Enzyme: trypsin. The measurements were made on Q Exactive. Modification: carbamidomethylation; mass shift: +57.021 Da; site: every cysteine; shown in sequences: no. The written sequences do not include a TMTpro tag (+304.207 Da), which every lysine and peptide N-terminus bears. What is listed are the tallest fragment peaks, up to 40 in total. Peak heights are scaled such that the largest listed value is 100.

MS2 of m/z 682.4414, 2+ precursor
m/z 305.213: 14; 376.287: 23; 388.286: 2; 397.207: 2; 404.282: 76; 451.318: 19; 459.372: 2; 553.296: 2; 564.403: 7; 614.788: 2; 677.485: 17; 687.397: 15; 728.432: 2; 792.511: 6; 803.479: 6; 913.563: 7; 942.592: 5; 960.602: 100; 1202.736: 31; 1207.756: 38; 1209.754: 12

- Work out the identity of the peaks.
  960.602 -> y6, 404.282 -> b1, 376.287 -> a1, 451.318 -> y1, 677.485 -> y3, 687.397 -> b4, 305.213 -> whole tag, 564.403 -> y2, 913.563 -> b6, 792.511 -> y4, 942.592 -> y6-H2O, 397.207 -> internal PADL

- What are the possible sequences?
  VPADLLK (very high, 99%)

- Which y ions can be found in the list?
  y1, y2, y3, y4 and y6.